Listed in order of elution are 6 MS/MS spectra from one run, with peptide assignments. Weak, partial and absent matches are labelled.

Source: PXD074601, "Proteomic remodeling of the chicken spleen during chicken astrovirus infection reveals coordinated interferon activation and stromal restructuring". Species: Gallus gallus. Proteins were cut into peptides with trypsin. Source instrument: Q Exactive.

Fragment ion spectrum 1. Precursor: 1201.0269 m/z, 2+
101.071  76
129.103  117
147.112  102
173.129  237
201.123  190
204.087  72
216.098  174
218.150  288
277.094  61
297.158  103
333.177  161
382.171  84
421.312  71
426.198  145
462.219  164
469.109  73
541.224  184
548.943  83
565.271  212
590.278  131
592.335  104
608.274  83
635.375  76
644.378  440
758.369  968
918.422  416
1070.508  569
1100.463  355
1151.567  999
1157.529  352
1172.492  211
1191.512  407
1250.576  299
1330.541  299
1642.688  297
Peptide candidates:
1. TVSQC[Methylthio]PSSQAHASPSQPAQEDAK via the M+1 peak, 0.99
PTMs: methylthio (MMTS) blocking on C5
Calculated mass: 2399.0482 Da
Marked peaks:
* 101.071 = immonium Q
* 129.103 = y1-H2O
* 147.112 = y1
* 173.129 = a2
* 201.123 = b2
* 216.098 = int(SQ)
* 218.150 = y2
* 297.158 = int(QPA)
* 333.177 = y3
* 426.198 = int(PAQE)
* 462.219 = y4
* 541.224 = int(PAQED)
* 590.278 = y5
* 608.274 = int(PSSQAH)
* 758.369 = y7
* 918.422 = y18^2+
* 1070.508 = y10
* 1100.463 = y21^2+
* 1157.529 = y11
* 1172.492 = b11
* 1191.512 = precursor-H2O^2+
* 1330.541 = b13
* 1642.688 = b16

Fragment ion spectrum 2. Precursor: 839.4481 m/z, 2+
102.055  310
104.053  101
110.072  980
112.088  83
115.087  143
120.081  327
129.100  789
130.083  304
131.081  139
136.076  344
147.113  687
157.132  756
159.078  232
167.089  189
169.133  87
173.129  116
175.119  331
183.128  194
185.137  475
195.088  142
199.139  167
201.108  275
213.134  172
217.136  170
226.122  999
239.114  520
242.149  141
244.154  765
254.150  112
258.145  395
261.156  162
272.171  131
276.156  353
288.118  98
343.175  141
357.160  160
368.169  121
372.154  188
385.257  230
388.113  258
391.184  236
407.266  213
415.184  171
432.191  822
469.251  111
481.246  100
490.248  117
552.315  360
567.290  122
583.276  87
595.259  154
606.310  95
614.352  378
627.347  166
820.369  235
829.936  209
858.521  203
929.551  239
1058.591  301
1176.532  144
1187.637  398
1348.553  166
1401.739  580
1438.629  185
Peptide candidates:
1. RVLYVGGLAEEVDEK via the M+1 peak, 0.99
PTMs: none
Calculated mass: 1675.8781 Da
Marked peaks:
* 102.055 = immonium E
* 112.088 = immonium R-NH3
* 136.076 = immonium Y
* 147.113 = y1
* 242.149 = int(GLA)
* 258.145 = y2-H2O
* 276.156 = y2
* 391.184 = y3
* 490.248 = y4
* 829.936 = precursor-H2O^2+
* 858.521 = b8
* 929.551 = b9
* 1058.591 = b10
* 1187.637 = b11
* 1401.739 = b13

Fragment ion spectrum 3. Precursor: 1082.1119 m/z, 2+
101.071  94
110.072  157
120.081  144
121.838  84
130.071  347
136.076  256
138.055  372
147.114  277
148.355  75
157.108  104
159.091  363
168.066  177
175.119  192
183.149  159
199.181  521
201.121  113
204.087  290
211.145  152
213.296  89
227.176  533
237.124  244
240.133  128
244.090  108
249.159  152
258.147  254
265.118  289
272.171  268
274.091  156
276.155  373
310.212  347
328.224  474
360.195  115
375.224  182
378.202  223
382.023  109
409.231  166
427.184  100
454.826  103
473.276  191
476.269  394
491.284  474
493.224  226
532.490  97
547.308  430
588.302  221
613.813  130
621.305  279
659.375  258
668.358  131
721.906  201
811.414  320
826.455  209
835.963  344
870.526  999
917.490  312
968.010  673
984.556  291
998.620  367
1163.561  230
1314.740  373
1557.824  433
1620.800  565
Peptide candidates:
1. IITYLDQSTQKPLIATVEK via the M+2 peak, 0.99
PTMs: none
Calculated mass: 2160.2042 Da
Marked peaks:
* 101.071 = immonium Q
* 136.076 = immonium Y
* 147.114 = y1
* 183.149 = int(PL-CO)
* 199.181 = a2
* 201.121 = int(TV)
* 211.145 = int(PL)
* 227.176 = b2
* 237.124 = int(TY-CO)
* 244.090 = int(DQ)
* 258.147 = y2-H2O
* 265.118 = int(TY)
* 276.155 = y2
* 310.212 = b3-H2O
* 328.224 = b3
* 375.224 = y3
* 378.202 = int(ITY)
* 473.276 = b4-H2O
* 476.269 = y4
* 491.284 = b4
* 493.224 = int(TYLD)
* 547.308 = y5
* 721.906 = y13^2+
* 835.963 = y15^2+
* 870.526 = y8
* 917.490 = y16^2+
* 968.010 = y17^2+
* 998.620 = y9
* 1314.740 = y12
* 1557.824 = y14

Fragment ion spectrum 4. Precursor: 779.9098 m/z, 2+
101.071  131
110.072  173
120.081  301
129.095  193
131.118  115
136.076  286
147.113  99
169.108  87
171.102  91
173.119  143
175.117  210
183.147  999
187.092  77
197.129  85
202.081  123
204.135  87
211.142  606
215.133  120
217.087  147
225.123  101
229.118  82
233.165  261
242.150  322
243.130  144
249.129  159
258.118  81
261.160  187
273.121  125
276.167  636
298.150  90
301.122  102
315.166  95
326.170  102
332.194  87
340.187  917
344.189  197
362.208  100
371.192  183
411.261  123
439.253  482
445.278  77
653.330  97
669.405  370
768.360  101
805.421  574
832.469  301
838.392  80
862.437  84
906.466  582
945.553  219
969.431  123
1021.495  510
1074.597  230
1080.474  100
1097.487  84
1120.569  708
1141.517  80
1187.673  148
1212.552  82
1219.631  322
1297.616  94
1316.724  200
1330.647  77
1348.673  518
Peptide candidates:
1. PIEVVDTPGLFDTR, 0.99
PTMs: none
Calculated mass: 1557.8039 Da
Marked peaks:
* 120.081 = immonium F
* 175.117 = y1
* 183.147 = a2
* 211.142 = b2
* 229.118 = int(EV)
* 233.165 = int(LF-CO)
* 261.160 = int(LF)
* 276.167 = y2
* 340.187 = b3
* 411.261 = a4
* 439.253 = b4
* 805.421 = y7
* 906.466 = y8
* 1021.495 = y9
* 1120.569 = y10
* 1219.631 = y11
* 1348.673 = y12

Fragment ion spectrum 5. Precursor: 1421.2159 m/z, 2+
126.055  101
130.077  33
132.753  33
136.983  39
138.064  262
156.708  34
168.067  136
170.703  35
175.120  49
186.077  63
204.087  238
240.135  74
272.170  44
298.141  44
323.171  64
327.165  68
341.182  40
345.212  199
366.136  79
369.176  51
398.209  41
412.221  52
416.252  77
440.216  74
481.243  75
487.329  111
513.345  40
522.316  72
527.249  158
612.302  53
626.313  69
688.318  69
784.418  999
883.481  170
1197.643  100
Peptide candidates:
1. ASPAATADVTEAATDVTAAATAVPAEAAPTK via the M+1 peak, 0.60
Marked peaks:
* 240.135 = int(PAA)
* 298.141 = int(PAE)
* 327.165 = b4
* 341.182 = int(PAAT)
* 345.212 = y3
* 369.176 = int(PAEA)
* 412.221 = int(PAATA)
* 416.252 = y4
* 440.216 = int(PAEAA)
* 481.243 = b6-H2O
* 784.418 = y8
* 883.481 = y9
* 1197.643 = y13

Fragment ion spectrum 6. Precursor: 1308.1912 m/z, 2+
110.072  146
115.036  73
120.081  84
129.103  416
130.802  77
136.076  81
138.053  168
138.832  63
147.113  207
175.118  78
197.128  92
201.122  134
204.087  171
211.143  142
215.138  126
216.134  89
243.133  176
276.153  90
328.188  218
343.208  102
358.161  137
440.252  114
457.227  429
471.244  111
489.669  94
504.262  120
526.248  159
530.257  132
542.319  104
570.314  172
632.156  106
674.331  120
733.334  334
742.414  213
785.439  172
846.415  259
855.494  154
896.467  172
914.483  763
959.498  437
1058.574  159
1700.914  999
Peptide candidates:
1. VDLELSKEPGLFDLVIINDDLEK via the M+1 peak, 0.99
PTMs: none
Calculated mass: 2613.3789 Da
Marked peaks:
* 120.081 = immonium F
* 129.103 = y1-H2O
* 147.113 = y1
* 201.122 = int(LS)
* 215.138 = int(LE-CO)
* 216.134 = int(SK)
* 243.133 = int(LE)
* 276.153 = y2
* 328.188 = b3
* 358.161 = int(DLE)
* 457.227 = b4
* 471.244 = int(DLEL)
* 504.262 = y4
* 530.257 = int(PGLFD)
* 542.319 = a5
* 570.314 = b5
* 733.334 = y6
* 785.439 = b7
* 846.415 = y7
* 896.467 = b8-H2O
* 914.483 = b8
* 959.498 = y8
* 1058.574 = y9
* 1700.914 = y15